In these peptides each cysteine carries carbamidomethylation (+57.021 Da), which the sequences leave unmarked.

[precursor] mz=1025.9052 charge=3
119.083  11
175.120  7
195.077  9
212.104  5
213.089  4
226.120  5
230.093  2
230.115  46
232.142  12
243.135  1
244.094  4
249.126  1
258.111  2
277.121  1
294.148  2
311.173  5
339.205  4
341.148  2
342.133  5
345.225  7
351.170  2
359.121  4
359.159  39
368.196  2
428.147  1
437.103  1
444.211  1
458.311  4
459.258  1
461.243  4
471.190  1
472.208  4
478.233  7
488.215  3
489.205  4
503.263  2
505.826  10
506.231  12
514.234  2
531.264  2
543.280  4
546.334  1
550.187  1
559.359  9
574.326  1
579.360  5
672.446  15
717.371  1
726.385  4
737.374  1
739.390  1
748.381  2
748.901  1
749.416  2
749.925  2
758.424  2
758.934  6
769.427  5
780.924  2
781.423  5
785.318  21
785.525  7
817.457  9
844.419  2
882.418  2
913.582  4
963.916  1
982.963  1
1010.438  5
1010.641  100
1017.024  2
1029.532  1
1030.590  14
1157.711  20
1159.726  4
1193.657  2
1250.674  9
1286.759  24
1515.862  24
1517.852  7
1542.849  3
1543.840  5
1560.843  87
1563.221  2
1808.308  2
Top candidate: WLLDESFKGDKIKTQEFPQILTLIGR
Assignment confidence: 90%
PTMs: none | Chemical formula: C143H227N35O40 | Monoisotopic mass: 3074.6805 Da | Error: +4.3 ppm | Share of listed intensity explained: 71% | Bond coverage: 12 of 25 | Source protein: Endoplasmic reticulum aminopeptidase 1 (ERAP1, Q9NZ08)
Identified fragments:
* 175.120 = y1 +R
* 232.142 = y2 +G
* 345.225 = y3 +I
* 458.311 = y4 +L
* 559.359 = y5 +T
* 672.446 = y6 +L
* 785.525 = y7 +I
* 913.582 = y8 +Q
* 1010.641 = y9 +P
* 505.826 = y9^2+
* 1157.711 = y10 +F
* 579.360 = y10^2+
* 1286.759 = y11 +E
* 1515.862 = y13 +TQ
* 758.424 = y13^2+
* 1560.843 = b13
* 780.924 = b13^2+
* 749.416 = y13-18^2+
* 749.925 = y13-17^2+
* 1542.849 = b13-18
* 1543.840 = b13-17
* 1250.674 = b21-17^2+
* 212.104 = TQ-18 internal
* 226.120 = PQ internal
* 230.115 = TQ internal
* 249.126 = EF-28 internal
* 258.111 = QE internal
* 277.121 = EF internal
* 339.205 = PQI internal
* 341.148 = TQE-18 internal
* 359.159 = TQE internal
* 506.231 = TQEF internal

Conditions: Sample origin: Homo sapiens. The method of fragmentation was HCD.